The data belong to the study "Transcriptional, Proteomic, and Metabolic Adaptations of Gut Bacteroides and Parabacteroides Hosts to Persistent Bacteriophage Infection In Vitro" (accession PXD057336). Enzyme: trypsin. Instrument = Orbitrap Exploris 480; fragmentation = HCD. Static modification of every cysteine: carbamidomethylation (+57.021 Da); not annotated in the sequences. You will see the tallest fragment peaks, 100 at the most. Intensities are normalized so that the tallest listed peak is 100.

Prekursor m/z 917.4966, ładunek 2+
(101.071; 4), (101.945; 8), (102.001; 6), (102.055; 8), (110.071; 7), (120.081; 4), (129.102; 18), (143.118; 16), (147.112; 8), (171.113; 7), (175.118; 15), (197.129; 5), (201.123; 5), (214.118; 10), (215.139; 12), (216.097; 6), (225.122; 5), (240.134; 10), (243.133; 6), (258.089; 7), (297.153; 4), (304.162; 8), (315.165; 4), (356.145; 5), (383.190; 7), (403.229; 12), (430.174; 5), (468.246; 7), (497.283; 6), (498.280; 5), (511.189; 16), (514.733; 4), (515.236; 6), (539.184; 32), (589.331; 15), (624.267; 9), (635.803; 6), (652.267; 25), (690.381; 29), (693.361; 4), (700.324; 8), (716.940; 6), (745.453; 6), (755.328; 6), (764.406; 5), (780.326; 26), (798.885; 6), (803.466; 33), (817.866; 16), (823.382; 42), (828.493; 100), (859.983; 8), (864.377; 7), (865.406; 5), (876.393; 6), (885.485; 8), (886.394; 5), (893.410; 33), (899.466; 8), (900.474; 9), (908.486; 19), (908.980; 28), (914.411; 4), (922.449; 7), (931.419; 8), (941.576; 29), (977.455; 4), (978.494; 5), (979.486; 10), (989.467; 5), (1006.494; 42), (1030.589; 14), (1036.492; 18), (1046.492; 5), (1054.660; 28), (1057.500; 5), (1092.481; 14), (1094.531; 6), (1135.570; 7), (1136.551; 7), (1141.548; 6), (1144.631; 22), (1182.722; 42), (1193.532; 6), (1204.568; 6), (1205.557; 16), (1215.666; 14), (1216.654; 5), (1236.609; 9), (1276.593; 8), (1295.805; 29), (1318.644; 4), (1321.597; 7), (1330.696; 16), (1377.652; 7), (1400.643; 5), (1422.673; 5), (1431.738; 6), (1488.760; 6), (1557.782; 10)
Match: DNDGHLQLIPLTTIQR [99%]
Monoisotopic mass: 1832.9745 Da; Matched intensity: 43%; Protein: site-specific DNA-methyltransferase (adenine-specific) (DWX27_01965, A0A412PJZ8); Species: Bacteroides intestinalis; Residues whose order the peaks leave open: N2-G4, P10-Q15
Assignments: 175.118 (y1 +R) | 828.493 (y7) | 941.576 (y8 +I) | 1054.660 (y9 +L) | 1182.722 (y10 +Q) | 1295.805 (y11 +L) | 716.940 (y12^2+ +H) | 859.983 (y15^2+ +NDG) | 539.184 (b5) | 652.267 (b6 +L) | 780.326 (b7 +Q) | 893.410 (b8 +L) | 1006.494 (b9 +I) | 989.467 (b9-NH3) | 511.189 (a5) | 978.494 (a9) | 908.486 (parent-H2O^2+) | 908.980 (parent-NH3^2+) | 197.129 (internal LT-H2O) | 215.139 (internal LT) | 101.071 (Imm-Q) | 110.071 (Imm-H)
Probably mixed in: EIDGVKCEPIEELTVNVPEEYASK/3 at m/z 916.78, with 147.112 (y1) | 243.133 (b2) | 468.246 (y4) | 823.382 (y7) | 922.449 (y8) | 931.419 (b8) | 1036.492 (y9) | 1141.548 (b10) | 1236.609 (y11)